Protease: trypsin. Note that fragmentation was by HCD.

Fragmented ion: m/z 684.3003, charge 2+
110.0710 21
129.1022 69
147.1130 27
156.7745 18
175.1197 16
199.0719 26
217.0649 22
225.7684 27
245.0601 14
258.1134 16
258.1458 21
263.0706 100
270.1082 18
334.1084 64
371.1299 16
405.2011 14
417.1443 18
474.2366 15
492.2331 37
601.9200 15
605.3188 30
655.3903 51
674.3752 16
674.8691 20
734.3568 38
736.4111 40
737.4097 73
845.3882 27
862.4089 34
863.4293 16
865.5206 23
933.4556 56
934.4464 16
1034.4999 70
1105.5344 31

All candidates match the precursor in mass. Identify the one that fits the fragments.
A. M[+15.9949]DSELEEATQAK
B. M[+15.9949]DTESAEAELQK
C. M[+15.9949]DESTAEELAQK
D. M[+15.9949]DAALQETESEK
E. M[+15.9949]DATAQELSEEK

M[+15.9949]DATAQELSEEK, candidate E.

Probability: 0.99
Peak annotations: 129.10 = y1-H2O, 147.11 = y1, 199.07 = b2-CH4SO, 245.06 = b2-H2O, 258.15 = y2-H2O, 263.07 = b2, 270.11 = b3-CH4SO, 334.11 = b3, 405.20 = y3, 417.14 = b4-H2O, 492.23 = y4, 605.32 = y5, 734.36 = y6, 845.39 = y7-NH3, 862.41 = y7, 933.46 = y8, 1034.50 = y9, 1105.53 = y10